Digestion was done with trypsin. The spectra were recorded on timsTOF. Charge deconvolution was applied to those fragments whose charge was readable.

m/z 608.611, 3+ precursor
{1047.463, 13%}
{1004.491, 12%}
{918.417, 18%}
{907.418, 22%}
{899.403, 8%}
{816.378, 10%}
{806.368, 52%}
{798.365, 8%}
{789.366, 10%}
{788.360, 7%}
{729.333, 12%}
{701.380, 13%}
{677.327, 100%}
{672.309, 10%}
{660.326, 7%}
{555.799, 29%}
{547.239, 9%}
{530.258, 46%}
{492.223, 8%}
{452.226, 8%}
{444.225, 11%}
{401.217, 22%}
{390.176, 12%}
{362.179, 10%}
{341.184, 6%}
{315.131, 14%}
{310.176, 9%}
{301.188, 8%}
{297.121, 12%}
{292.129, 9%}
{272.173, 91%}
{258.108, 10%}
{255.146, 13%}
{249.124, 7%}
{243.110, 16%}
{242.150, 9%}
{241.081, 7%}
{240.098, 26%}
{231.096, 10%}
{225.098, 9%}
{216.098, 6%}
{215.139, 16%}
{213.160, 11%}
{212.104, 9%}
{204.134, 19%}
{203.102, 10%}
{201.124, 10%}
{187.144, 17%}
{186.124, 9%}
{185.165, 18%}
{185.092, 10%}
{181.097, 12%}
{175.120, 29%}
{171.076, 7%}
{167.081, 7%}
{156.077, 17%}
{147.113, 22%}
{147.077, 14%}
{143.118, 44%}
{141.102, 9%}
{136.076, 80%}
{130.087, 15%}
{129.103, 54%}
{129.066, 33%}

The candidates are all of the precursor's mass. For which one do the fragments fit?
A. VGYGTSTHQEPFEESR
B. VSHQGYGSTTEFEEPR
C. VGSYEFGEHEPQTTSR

B, sequence VSHQGYGSTTEFEEPR.

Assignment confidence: 0.99
Ions assigned:
ion	m/z
y1	175.120
y2	272.173
y3	401.217
y4	530.258
y5	677.327
y6	806.368
y7	907.418
b4	452.226
b6	672.309
b7	729.333
y2-NH3	255.146
y6-H2O	788.360
b5-NH3	492.223
b9-H2O	899.403
int(TT-H2O)	185.092
int(TT)	203.102
int(SH)	225.098
imm Y	136.076